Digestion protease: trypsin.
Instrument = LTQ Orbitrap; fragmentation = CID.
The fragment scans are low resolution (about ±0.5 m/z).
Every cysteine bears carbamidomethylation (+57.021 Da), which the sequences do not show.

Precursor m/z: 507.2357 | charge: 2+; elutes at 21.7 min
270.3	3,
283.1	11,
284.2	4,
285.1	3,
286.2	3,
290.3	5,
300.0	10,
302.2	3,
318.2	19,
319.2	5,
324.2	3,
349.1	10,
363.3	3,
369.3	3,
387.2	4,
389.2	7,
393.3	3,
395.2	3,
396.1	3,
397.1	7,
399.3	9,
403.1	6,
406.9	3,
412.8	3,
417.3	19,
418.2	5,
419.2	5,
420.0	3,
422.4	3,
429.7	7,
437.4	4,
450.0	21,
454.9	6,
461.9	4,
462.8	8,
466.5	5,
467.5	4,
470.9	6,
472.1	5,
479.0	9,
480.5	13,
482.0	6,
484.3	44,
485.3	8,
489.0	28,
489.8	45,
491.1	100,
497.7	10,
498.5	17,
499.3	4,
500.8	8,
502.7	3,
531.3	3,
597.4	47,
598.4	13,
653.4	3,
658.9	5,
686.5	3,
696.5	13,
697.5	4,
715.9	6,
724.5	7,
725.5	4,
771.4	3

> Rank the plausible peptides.
DSDVLGHDR, probability 0.98

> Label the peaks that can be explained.
484.3 [y4] | 597.4 [y5] | 696.5 [y6] | 349.1 [y6++] | 450.0 [y8++] | 318.2 [b3] | 417.3 [b4] | 724.5 [b7] | 399.3 [b4-H2O] | 498.5 [precursor-H2O++] | 418.2 [b4 isotope] | 485.3 [y4 isotope] | 598.4 [y5 isotope] | 697.5 [y6 isotope] | 725.5 [b7 isotope]

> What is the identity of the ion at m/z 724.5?
m/z 724.5 is assigned as b7, that is, the first 7 residues (DSDVLGH), charge 1+.

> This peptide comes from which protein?
Leucine-binding protein domain-containing protein (ACA1_279470, L8H749), residues 494 to 502.

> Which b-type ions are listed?
b3, b4 and b7.